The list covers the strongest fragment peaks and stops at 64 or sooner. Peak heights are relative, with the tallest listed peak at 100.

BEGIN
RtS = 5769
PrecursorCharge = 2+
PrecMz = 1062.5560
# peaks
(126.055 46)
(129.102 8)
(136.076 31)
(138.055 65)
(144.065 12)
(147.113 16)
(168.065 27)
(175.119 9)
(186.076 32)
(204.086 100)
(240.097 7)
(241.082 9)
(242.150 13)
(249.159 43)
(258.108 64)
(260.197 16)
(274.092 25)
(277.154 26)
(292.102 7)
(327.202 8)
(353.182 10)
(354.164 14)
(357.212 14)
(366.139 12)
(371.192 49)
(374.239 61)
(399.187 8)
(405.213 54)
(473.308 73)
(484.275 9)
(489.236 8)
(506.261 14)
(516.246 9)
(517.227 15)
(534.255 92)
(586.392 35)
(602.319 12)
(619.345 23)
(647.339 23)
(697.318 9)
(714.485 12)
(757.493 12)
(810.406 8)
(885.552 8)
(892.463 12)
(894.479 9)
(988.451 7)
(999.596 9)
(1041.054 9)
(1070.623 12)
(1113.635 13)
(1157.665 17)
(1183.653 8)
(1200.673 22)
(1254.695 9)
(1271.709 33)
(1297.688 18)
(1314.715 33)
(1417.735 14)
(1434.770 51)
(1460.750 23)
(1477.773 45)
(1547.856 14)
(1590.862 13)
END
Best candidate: YLQEIYNSNNQK(+43.01)IVNLK
Probability: 90%
Elemental formula: C94H150N26O30
Theoretical neutral mass: 2123.1011 Da
Share of listed intensity explained: 61%
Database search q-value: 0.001
Order not shown by the fragments: Y1-L2
Labelled peaks: 129.102 -> y1-H2O; 136.076 -> immonium Y; 147.113 -> y1; 240.097 -> int QE-H2O; 242.150 -> int LQ; 249.159 -> a2; 258.108 -> int QE; 260.197 -> y2; 277.154 -> b2; 327.202 -> int IVN; 353.182 -> int LQE-H2O; 357.212 -> y3-NH3; 371.192 -> int LQE; 374.239 -> y3; 405.213 -> b3; 473.308 -> y4; 484.275 -> int LQEI; 506.261 -> a4; 516.246 -> b4-H2O; 517.227 -> b4-NH3; 534.255 -> b4; 586.392 -> y5; 619.345 -> a5; 647.339 -> b5; 757.493 -> y6; 810.406 -> b6; 885.552 -> y7; 999.596 -> y8; 1113.635 -> y9; 1183.653 -> y10-NH3; 1200.673 -> y10; 1297.688 -> y11-NH3; 1314.715 -> y11; 1460.750 -> y12-NH3; 1477.773 -> y12; 1590.862 -> y13

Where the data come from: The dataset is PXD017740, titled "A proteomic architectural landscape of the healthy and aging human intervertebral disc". Derived from Homo sapiens. Sample conditions: material: intervertebral disc; extract: 4M guanidine hydrochloride extract, tryptic peptides; fraction: high pH reversed-phase fraction 2. Digestion of the proteins employed trypsin. Mass spectrometer: Orbitrap Fusion Lumos. Fragmentation method: HCD.